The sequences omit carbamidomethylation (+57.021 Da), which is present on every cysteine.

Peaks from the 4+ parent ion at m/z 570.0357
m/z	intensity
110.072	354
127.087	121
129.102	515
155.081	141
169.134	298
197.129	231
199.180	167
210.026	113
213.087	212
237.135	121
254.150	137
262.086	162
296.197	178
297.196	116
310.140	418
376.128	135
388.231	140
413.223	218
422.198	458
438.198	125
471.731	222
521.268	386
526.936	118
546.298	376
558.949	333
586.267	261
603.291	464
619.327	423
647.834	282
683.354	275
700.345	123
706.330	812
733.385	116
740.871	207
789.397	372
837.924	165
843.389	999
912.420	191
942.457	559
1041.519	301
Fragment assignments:
388.231	y4
546.298	y6
706.330	y7
843.389	y8
422.198	y8++
942.457	y9
471.731	y9++
1041.519	y10
521.268	y10++
619.327	y12++
413.223	y12+++
647.834	y13++
683.354	y14++
740.871	y15++
789.397	y16++
837.924	y17++
558.949	y17+++
603.291	b5
700.345	b6
912.420	b8
586.267	b5-NH3
127.087	int GP-CO
155.081	int GP
169.134	int PV-CO
197.129	int PV
213.087	int PD
237.135	int VH
254.150	int GPV
262.086	int TC
296.197	int PVV
310.140	int PPD
376.128	int TCN
438.198	int PPDAG
110.072	imm(H)
Candidates: {"VKTCNPPDAGPVVVHCSAGVGR": "very high"}
Modified residues: only the fixed ones
Elemental formula: C95H157N31O30S2
Theoretical neutral mass: 2276.1154 Da
Share of listed intensity explained: 90%

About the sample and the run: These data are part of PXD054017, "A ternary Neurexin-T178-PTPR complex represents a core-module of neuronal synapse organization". Organisms in this study: Mus musculus and Rattus norvegicus. enzyme=trypsin.